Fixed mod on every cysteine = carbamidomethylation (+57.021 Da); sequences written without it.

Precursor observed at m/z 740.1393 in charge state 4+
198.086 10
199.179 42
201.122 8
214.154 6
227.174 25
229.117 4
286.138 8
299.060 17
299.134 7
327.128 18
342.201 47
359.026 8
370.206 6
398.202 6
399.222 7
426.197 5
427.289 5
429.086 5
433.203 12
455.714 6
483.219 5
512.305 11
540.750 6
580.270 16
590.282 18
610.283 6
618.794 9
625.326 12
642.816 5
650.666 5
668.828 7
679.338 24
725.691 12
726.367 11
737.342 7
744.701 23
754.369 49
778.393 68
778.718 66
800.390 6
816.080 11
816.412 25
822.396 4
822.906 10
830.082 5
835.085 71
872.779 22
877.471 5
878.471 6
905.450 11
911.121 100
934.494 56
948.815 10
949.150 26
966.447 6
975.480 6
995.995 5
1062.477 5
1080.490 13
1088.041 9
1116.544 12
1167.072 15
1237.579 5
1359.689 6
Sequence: no peptide assigned
Precursor neutral mass: 2956.528 Da

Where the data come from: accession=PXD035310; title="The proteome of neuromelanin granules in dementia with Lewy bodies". Sample source (organism): Homo sapiens. Digestion protease: trypsin. Instrument used: Orbitrap Fusion Lumos. Fragmentation used: HCD.